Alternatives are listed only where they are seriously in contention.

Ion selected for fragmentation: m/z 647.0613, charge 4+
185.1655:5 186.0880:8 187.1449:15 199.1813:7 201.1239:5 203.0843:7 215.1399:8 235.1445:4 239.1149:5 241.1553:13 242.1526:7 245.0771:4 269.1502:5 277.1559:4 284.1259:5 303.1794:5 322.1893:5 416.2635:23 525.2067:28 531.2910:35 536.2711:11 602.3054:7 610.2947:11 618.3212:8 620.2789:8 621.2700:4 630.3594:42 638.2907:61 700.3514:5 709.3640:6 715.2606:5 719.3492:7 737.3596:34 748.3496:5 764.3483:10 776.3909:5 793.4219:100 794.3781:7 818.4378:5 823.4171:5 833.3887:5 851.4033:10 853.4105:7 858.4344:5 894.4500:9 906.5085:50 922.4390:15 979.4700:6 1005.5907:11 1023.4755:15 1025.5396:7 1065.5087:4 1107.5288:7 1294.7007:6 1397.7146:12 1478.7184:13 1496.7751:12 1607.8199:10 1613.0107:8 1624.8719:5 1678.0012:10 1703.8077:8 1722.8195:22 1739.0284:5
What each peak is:
303.1794	y2
416.2635	y3
531.2910	y4
630.3594	y5
793.4219	y6
906.5085	y7
1478.7184	y13
239.1149	b2
525.2067	b5
638.2907	b6
737.3596	b7
794.3781	b8
851.4033	b9
922.4390	b10
979.4700	b11
1107.5288	b12
776.3909	y6-NH3
620.2789	b6-H2O
621.2700	b6-NH3
719.3492	b7-H2O
833.3887	b9-H2O
610.2947	a6
709.3640	a7
894.4500	a10
186.0880	internal-GQ
242.1526	internal-LQ
245.0771	internal-DE
277.1559	internal-IY
Proposed sequence: HTGDNLVGGAGQGGDDEVIYVDLQR (confidence 0.99)
Elemental formula: C108H169N33O41
Calculated monoisotopic mass: 2584.2154 Da
Explained intensity: 64%
Bond coverage: 15 of 24
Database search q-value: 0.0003
From protein: Stress response protein SCP2 (yceC1, A0ABY3YVC0)
Position in protein: 79-103
Observed mass: 2584.216 Da
Order taken from the database: H1-T2, G3-N5, G13-V18, Q24-R25

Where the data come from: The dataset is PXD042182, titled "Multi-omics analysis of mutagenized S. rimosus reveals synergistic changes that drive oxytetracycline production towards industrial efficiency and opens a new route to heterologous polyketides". The sample was prepared from Streptomyces rimosus subsp. rimosus. Sample details: material: cells. The peptides result from digestion with trypsin. Acquired on Q Exactive HF. Peaks come from MaxQuant's processed lists, in which most multiply charged fragments are given as 1+.